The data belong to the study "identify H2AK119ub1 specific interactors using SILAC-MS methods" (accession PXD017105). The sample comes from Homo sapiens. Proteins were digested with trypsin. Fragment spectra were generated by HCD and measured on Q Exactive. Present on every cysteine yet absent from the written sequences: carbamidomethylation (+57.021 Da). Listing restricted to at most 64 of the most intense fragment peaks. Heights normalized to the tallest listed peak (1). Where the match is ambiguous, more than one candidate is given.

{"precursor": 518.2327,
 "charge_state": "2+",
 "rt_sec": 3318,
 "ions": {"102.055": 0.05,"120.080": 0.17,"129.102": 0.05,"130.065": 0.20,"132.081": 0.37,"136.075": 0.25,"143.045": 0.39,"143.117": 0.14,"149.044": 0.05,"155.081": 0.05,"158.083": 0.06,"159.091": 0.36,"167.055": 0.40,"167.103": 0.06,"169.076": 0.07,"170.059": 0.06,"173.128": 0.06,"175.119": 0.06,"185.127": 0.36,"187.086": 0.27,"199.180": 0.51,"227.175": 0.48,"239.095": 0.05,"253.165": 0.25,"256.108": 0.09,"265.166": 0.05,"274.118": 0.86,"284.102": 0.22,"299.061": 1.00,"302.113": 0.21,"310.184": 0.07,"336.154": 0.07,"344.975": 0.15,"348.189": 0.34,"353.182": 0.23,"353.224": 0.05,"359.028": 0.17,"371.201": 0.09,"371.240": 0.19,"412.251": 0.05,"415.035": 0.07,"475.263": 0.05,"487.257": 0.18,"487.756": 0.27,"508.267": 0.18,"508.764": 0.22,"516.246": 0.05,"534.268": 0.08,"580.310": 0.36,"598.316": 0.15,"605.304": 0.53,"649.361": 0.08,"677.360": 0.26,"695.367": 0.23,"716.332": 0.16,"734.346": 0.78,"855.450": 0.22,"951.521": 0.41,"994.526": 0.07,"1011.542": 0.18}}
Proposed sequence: DWEAYWR[Label:13C(6)15N(4)]
Probability correct: 0.99
Calculated monoisotopic mass: 1034.4485 Da
Error: +2.2 ppm
Cleavages seen: 4 of 6
Source protein: DnaJ homolog subfamily C member 9 (DNAJC9, Q8WXX5)
Location: 96-102
Organism: Homo sapiens
Residues whose order the peaks leave open: D1-W2, Y5-W6
Matched peaks: {"274.118": "a2", "734.346": "y5", "605.304": "y4", "185.127": "y1", "159.091": "immonium W", "136.075": "immonium Y", "284.102": "b2-H2O", "302.113": "b2", "716.332": "y5-H2O", "534.268": "y3", "102.055": "immonium E"}